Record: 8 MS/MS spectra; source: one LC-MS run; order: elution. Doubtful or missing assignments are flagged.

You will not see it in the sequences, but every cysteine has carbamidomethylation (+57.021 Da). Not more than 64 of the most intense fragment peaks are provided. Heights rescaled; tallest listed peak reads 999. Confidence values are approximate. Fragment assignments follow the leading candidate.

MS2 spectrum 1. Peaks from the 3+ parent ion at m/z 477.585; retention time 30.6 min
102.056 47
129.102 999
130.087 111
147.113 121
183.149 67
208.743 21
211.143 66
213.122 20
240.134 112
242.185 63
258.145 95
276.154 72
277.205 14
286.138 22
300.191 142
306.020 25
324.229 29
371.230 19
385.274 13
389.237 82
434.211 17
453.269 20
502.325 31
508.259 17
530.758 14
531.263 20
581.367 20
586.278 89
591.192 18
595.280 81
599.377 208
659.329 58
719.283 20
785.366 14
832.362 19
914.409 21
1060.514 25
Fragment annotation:
y1: 147.113
y2: 276.154
y3: 389.237
b2: 240.134
b6: 785.366
b7: 914.409
y1-H2O: 129.102
y1-NH3: 130.087
y2-H2O: 258.145
y3-H2O: 371.230
int(CEKL): 531.263
Imm-E: 102.056
Putative peptide: (+26)-NVQEKCEKLEK, probability 90%; YYDFKNPIIEK with an M+1 precursor, probability 10%
The evidence is split between these peptides.
Matched intensity: 61%
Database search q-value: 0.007
Organism: Homo sapiens
Precursor neutral mass: 1429.733 Da

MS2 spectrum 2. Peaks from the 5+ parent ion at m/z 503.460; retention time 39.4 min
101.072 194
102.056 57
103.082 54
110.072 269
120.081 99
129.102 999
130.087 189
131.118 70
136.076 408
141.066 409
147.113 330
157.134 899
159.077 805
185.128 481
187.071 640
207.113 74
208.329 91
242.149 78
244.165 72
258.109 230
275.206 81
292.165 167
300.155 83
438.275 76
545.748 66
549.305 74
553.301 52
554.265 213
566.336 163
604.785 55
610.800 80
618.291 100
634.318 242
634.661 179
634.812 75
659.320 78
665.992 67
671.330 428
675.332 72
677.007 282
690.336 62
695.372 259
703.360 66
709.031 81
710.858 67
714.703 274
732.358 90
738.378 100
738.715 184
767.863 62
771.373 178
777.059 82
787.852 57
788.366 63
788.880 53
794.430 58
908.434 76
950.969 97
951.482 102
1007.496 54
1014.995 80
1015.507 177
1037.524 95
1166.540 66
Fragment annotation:
y1: 147.113
y2: 275.206
y3: 438.275
y4: 566.336
y5: 695.372
y6: 794.430
y8: 1037.524
y15^2: 951.482
y15^3: 634.661
y16^2: 1015.507
y18^3: 738.715
y19^3: 777.059
b2: 185.128
b3: 300.155
y1-H2O: 129.102
y1-NH3: 130.087
y4-NH3: 549.305
a2: 157.134
int(ADA): 258.109
Imm-Q: 101.072
Imm-E: 102.056
Imm-H: 110.072
Imm-Y: 136.076
Putative peptide: LADALQELRAQ(deam)HEDQVEQYKK, probability 35%; LADALQ(deam)ELRAQHEDQVEQYKK, probability 25%; LADALQELRAQHEDQVEQYKK with an M+1 precursor, probability 25%; LADALQELRAQHEDQ(deam)VEQYKK, probability 5%
Organism: Homo sapiens
Precursor neutral mass: 2512.264 Da

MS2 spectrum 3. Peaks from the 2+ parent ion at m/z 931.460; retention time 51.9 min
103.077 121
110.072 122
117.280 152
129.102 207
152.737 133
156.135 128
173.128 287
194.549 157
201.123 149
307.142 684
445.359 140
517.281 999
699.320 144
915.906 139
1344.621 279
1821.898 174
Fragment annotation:
y2: 307.142
y4: 517.281
b2: 201.123
b12: 1344.621
y1-H2O: 129.102
a2: 173.128
Putative peptide: SLGSEEQIAKWDPLCK with an M+1 precursor, probability 60%
Precursor neutral mass: 1860.905 Da (M+1 peak)

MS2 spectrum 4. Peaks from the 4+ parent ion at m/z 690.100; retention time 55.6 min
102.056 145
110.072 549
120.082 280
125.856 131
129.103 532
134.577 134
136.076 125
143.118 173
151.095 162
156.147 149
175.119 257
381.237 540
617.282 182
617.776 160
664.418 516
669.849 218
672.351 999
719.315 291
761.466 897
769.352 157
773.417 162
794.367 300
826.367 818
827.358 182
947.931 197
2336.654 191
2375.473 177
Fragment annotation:
y1: 175.119
y5: 664.418
y6: 761.466
y6^2: 381.237
b9^2: 617.282
b11^2: 719.315
b13^2: 826.367
Imm-E: 102.056
Imm-H: 110.072
Imm-F: 120.082
Imm-Y: 136.076
Putative peptide: M(ox)REYLCNLHGFVDIETPTLFKR with an M+2 precursor, probability 85%
Chemical formula: C123H191N33O35S2
Matched intensity: 53%
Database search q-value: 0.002
Organism: Homo sapiens
Precursor neutral mass: 2756.371 Da (M+2 peak)

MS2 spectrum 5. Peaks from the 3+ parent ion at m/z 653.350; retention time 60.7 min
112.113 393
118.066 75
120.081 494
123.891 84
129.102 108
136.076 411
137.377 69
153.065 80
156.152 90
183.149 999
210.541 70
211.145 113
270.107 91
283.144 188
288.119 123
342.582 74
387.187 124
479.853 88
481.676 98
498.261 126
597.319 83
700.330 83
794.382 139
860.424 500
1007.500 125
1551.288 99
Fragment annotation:
y8: 860.424
y9: 1007.500
b2: 211.145
b5: 498.261
b6: 597.319
y1-H2O: 129.102
a2: 183.149
int(GTE-H2O): 270.107
int(GTE): 288.119
int(GTEV): 387.187
Imm-F: 120.081
Putative peptide: (+26)-ALGTEVIQLFPEKGNMGK, probability 40%
Precursor neutral mass: 1957.028 Da

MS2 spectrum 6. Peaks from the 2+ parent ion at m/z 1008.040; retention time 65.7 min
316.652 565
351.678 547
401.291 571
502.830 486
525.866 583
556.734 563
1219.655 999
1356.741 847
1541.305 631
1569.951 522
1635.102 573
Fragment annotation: no ion series assigned
Putative peptide: unidentified
Precursor neutral mass: 2014.065 Da

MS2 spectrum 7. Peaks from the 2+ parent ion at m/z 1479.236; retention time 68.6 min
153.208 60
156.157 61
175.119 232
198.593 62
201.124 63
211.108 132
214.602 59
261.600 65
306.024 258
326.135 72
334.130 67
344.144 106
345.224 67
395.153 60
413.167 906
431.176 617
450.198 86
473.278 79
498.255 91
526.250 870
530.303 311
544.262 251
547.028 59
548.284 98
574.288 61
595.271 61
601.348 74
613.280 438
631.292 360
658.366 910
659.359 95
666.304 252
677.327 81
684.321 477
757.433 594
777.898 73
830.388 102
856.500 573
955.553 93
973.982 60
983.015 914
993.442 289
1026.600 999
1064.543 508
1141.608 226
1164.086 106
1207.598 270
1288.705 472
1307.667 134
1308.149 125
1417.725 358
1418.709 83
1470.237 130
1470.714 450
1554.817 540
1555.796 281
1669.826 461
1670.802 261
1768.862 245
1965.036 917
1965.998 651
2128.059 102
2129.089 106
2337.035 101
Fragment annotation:
y1: 175.119
y3: 345.224
y5: 473.278
y6: 530.303
y7: 601.348
y8: 658.366
y9: 757.433
y10: 856.500
y11: 955.553
y12: 1026.600
y14: 1288.705
y15: 1417.725
y16: 1554.817
y16^2: 777.898
y17: 1669.826
y20: 1965.036
y20^2: 983.015
y21: 2128.059
y21^2: 1064.543
y23^2: 1164.086
y24^2: 1207.598
y26^2: 1307.667
b3: 344.144
b4: 431.176
b5: 544.262
b6: 631.292
b8: 830.388
b9: 993.442
b2-H2O: 211.108
b3-H2O: 326.135
b4-H2O: 413.167
b5-H2O: 526.250
b6-H2O: 613.280
b7-H2O: 684.321
a2: 201.124
parent-H2O^2: 1470.237
parent-NH3^2: 1470.714
int(SAQY): 450.198
int(PVVDH): 548.284
int(PVVDHE): 677.327
Putative peptide: (ac)-VSDSISAQYPVVDHEFDAVVVGAGGAGLR, probability 90%
Chemical formula: C130H201N35O44
Matched intensity: 81%
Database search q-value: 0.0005
Organism: Homo sapiens
Precursor neutral mass: 2956.457 Da

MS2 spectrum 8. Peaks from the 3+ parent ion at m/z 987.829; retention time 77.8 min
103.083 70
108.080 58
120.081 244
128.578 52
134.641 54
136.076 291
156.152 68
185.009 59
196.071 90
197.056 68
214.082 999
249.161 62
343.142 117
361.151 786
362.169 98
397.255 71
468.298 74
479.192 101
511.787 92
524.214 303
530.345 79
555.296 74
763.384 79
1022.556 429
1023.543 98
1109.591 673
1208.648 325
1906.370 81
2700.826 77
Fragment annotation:
y3: 397.255
y4: 468.298
y9: 1022.556
y9^2: 511.787
y10: 1109.591
y10^2: 555.296
y11: 1208.648
b2: 214.082
b3: 361.151
b4: 524.214
y19-NH3^2: 1023.543
b2-H2O: 196.071
b2-NH3: 197.056
b3-H2O: 343.142
int(FDV): 362.169
Imm-F: 120.081
Imm-Y: 136.076
Putative peptide: (ac)-GNFYIFDVLDQDGNIVSPSEIQAHLK, probability 35%
Precursor neutral mass: 2960.465 Da

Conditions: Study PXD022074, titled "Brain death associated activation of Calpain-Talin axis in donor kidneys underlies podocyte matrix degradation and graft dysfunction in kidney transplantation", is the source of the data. The sample was prepared from Homo sapiens. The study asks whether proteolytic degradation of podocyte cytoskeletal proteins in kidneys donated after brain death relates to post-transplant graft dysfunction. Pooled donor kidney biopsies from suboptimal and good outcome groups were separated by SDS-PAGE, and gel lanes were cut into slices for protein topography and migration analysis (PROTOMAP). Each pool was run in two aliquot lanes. Recorded for this sample: run type: fraction series; material: kidney cortex biopsy, pooled; fraction: gel slice 11. Protease: trypsin. Tandem mass spectra were obtained on Q Exactive HF.